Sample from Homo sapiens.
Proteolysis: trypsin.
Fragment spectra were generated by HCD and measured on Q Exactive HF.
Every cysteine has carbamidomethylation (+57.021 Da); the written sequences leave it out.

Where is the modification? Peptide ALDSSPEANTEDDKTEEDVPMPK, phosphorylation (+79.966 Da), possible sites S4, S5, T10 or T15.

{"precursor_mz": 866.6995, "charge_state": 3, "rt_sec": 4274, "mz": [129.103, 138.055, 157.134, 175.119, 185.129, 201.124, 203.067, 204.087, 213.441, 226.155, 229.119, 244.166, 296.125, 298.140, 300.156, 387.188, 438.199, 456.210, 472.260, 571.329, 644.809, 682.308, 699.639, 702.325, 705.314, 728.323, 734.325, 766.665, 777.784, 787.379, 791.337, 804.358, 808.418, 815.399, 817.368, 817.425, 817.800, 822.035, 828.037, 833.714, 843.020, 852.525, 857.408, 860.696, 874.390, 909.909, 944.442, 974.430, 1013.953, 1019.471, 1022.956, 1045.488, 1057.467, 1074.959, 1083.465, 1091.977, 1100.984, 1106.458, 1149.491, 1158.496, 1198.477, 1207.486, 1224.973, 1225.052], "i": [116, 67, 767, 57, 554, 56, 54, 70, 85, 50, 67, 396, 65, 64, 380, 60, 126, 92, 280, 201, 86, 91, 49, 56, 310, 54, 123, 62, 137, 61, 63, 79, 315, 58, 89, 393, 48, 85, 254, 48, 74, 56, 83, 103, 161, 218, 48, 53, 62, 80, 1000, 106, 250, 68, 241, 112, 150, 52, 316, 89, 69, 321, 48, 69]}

b4 at 387.188 and y19(2+) at 1106.458 can be matched with the modification on S5, but not with it on S4. When tested against y15(2+) at 874.390, y16(2+) at 909.909 and y18(2+) at 1022.956, the placement at S5 holds and the placement at T10 does not. The modification must be on S5, not on T15, to fit y15(2+) at 874.390, y16(2+) at 909.909 and y18(2+) at 1022.956. The answer is S5, corresponding to ALDSS(ph)PEANTEDDKTEEDVPMPK.

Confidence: 99%
Matched peaks: 244.166: y2, 472.260: y4, 571.329: y5, 815.399: y7, 944.442: y8, 1045.488: y9, 644.809: y11(2+), 702.325: y12(2+), 817.368: y14(2+), 874.390: y15(2+), 909.909: y16(2+), 974.430: y17(2+), 1022.956: y18(2+), 1106.458: y19(2+), 1207.486: y21(2+), 843.020: y22(3+), 185.129: b2, 300.156: b3, 387.188: b4, 129.103: y1-H2O, 226.155: y2-H2O, 1013.953: y18-H2O(2+), 1057.467: y19-H3PO4(2+), 1100.984: y20-H3PO4(2+), 1158.496: y21-H3PO4(2+), 1198.477: y21-H2O(2+), 456.210: b5-H3PO4, 682.308: b7-H3PO4, 728.323: b14-H3PO4(2+), 157.134: a2, 860.696: precursor-H2O(3+), 201.124: internal LD-CO, 203.067: internal DS, 229.119: internal LD, 298.140: internal PEA